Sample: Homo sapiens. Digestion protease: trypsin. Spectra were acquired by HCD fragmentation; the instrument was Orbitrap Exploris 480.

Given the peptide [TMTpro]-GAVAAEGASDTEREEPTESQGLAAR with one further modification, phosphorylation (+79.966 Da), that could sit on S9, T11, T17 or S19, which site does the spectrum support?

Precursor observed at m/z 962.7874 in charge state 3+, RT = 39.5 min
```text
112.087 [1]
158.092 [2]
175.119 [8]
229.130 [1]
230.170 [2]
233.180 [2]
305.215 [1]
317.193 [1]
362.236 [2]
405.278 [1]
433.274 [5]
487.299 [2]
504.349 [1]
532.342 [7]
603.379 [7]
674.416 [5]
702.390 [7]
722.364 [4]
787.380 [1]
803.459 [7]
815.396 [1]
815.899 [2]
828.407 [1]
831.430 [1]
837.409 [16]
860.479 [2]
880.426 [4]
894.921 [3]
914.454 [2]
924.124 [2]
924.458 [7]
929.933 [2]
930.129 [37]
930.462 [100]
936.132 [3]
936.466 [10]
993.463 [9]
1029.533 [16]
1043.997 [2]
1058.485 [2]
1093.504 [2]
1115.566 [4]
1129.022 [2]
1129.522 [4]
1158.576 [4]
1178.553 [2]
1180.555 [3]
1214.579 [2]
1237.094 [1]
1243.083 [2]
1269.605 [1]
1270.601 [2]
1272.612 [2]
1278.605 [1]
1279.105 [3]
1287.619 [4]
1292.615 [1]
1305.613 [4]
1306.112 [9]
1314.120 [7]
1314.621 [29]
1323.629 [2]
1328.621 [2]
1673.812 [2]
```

When tested against y15(2+) at 837.409, y16(2+) at 894.921 and y15 at 1673.812, the placement at S9 holds and the placement at T11 does not. Placement on S9 fits y15(2+) at 837.409, y10 at 1029.533 and y11 at 1158.576; placement on T17 does not. Ion(s) y7 at 702.390, y15(2+) at 837.409 and y10 at 1029.533: match for S9, no match for S19. Position of the modification: S9. Written out: [TMTpro]-GAVAAEGAS[Phospho]DTEREEPTESQGLAAR.

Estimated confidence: 99%
Labelled peaks:
ion	m/z
imm R-17	112.09
y1-17	158.09
y1	175.12
y2-17	229.13
intact tag	305.22
y3	317.19
b1	362.24
a2	405.28
b2	433.27
y5	487.30
a3	504.35
b3	532.34
b4	603.38
b5	674.42
y7	702.39
y13(2+)	722.36
b6	803.46
b14-98(2+)	815.90
y15-18(2+)	828.41
y8	831.43
y15(2+)	837.41
b7	860.48
b15-98(2+)	880.43
y16(2+)	894.92
parent-98(3+)	930.13
parent-98(3+) 13C	930.46
y19-98(2+)	993.46
y10	1029.53
b18-98(2+)	1044.00
y21-98(2+)	1093.50
b10-98	1115.57
y22-98(2+)	1129.02
y22-98(2+) 13C	1129.52
y11	1158.58
y23-98(2+)	1178.55
y12-18	1269.61
y12-17	1270.60
y12	1287.62
y15	1673.81